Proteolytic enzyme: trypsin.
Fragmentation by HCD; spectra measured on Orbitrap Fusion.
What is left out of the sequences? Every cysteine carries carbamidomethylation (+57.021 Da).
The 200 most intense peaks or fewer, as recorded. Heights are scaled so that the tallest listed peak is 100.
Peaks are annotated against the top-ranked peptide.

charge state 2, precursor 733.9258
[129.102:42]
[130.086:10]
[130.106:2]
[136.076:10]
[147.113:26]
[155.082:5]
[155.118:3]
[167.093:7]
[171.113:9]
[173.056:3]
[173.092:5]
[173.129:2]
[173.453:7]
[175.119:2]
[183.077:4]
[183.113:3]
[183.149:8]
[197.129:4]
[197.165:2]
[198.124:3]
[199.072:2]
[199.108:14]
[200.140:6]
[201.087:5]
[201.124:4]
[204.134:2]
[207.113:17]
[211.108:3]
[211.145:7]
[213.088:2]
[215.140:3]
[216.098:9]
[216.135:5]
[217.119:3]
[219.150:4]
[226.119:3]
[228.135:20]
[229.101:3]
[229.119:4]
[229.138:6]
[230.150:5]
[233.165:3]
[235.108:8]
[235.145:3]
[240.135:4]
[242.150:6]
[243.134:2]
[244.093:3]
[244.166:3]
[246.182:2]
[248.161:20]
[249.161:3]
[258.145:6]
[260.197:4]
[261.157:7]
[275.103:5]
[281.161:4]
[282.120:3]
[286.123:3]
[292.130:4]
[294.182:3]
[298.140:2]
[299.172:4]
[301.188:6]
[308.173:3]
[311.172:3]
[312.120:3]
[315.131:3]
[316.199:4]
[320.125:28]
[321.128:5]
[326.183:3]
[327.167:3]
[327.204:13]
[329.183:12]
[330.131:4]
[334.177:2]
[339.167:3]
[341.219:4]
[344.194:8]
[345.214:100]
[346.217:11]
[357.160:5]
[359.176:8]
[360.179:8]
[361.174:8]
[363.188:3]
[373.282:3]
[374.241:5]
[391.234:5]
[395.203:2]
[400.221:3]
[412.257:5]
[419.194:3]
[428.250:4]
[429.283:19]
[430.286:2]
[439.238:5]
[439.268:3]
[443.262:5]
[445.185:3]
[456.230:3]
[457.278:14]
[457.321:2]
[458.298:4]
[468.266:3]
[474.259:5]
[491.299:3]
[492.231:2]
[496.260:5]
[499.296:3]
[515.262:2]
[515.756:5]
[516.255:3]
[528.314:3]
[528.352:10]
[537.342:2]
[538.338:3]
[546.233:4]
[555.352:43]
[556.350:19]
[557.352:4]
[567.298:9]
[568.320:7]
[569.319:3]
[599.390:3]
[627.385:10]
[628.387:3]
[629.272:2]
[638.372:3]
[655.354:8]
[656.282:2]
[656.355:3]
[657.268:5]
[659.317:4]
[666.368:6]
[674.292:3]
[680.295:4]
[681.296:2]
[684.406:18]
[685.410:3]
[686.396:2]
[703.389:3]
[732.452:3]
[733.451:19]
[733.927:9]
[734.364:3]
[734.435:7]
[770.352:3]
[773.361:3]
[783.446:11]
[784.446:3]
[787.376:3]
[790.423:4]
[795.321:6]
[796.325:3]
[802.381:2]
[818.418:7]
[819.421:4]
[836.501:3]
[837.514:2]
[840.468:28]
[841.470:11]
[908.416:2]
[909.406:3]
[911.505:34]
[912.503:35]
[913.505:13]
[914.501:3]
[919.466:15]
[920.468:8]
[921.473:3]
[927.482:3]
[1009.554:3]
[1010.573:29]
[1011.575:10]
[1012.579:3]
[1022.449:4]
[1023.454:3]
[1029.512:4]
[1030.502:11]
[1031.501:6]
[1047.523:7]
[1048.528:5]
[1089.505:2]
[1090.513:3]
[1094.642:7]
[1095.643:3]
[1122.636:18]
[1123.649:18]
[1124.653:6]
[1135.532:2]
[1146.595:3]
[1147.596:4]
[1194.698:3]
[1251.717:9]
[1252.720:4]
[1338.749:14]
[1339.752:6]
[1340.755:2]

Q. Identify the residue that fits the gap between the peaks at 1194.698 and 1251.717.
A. With a residue mass of 57.021, glycine (G) matches the gap of 57.019.

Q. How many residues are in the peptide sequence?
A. It contains 15 residues.

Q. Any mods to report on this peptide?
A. None to report.

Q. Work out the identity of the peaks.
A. 129.10: y1-H2O | 130.09: y1-NH3 | 130.11: y1-H2O M+1 | 147.11: y1 | 155.08: internal GP | 171.11: internal VA | 183.15: internal PL-CO | 198.12: b2-H2O | 199.11: b2-NH3 | 211.15: internal PL | 216.10: internal SGA | 216.14: b2 | 226.12: internal AGP | 228.14: internal VAG | 229.10: internal PM | 229.14: internal VAG M+1 | 230.15: y2-H2O | 242.15: internal GAI | 248.16: y2 | 286.12: internal GPM | 316.20: a4 | 326.18: b4-H2O | 327.17: b4-NH3 | 327.20: y3-H2O | 329.18: internal SGAI | 341.22: internal GAIV | 344.19: b4 | 345.21: y3 | 346.22: y3 M+1 | 357.16: internal AGPM | 391.23: b9++ | 429.28: a5 | 430.29: a5 M+1 | 439.24: internal PMPL | 439.27: b5-H2O | 457.28: b5 | 458.30: y4 | 537.34: y5-H2O | 538.34: b6-H2O | 555.35: y5 | 556.35: y5 M+1 | 557.35: y5 M+2 | 599.39: a7 | 627.39: b7 | 628.39: b7 M+1 | 684.41: b8 | 685.41: b8 M+1 | 686.40: y6 | 733.93: prec++ | 734.44: prec++ M+1 | 783.45: y7 | 784.45: y7 M+1 | 840.47: y8 | 841.47: y8 M+1 | 911.51: y9 | 912.50: b10 | 913.51: b10 M+1 | 914.50: b10 M+2 | 1009.55: b11 | 1010.57: y10 | 1011.58: y10 M+1 | 1012.58: y10 M+2 | 1094.64: a12 | 1095.64: a12 M+1 | 1122.64: b12 | 1194.70: y12 | 1251.72: y13 | 1252.72: y13 M+1 | 1338.75: y14 | 1339.75: y14 M+1 | 1340.76: y14 M+2

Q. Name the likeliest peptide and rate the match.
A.
- KSGAIVAGPMPLPTK, probability 0.99

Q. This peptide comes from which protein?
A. Small ribosomal subunit protein uS10 (rpsJ, Q8RIF4), residues 31 to 45.